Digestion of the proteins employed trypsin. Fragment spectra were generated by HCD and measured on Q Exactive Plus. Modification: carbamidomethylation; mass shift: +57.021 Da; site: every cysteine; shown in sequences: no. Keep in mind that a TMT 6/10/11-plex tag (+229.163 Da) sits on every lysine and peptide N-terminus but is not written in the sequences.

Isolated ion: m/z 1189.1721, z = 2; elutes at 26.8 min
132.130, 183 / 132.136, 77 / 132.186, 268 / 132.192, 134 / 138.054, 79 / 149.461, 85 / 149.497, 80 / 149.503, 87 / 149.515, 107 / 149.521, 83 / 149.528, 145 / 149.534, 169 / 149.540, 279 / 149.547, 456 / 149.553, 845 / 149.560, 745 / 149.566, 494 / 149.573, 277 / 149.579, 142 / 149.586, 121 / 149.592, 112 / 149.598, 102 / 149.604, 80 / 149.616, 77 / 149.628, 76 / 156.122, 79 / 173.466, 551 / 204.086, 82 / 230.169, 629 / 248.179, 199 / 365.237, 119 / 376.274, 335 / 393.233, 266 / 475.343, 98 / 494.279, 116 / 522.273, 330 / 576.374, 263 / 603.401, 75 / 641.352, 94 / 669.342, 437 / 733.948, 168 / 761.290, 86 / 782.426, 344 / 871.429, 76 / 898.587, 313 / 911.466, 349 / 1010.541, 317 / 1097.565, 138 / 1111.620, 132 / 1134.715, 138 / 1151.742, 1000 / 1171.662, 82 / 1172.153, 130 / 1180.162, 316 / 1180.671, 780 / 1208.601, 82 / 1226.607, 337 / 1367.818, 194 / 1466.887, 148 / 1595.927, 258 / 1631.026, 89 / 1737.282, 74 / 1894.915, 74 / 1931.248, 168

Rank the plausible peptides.
YEFIEVSEPRPGVGLVK
Conf.: 0.99

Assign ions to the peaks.
1151.74	y9
1180.67	precursor-NH3^2+
230.17	intact tag
669.34	b3
911.47	b5
782.43	b4
1226.61	b8
376.27	y1
522.27	b2
1010.54	b6
1180.16	precursor-H2O^2+
898.59	y7
393.23	b1
576.37	y9^2+
1595.93	y13
1367.82	y11
733.95	y12^2+
1466.89	y12
1134.72	y9-NH3
1097.57	b7
365.24	a1
494.28	a2
475.34	y2
641.35	a3
1208.60	b8-H2O

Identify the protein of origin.
Probable enoyl-CoA hydratase, mitochondrial (CTHT_0070770, G0SFG9, Chaetomium thermophilum), residues 35 to 51.

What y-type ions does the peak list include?
y1, y2, y7, y9, y11, y12 and y13.

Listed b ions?
b1, b2, b3, b4, b5, b6, b7 and b8.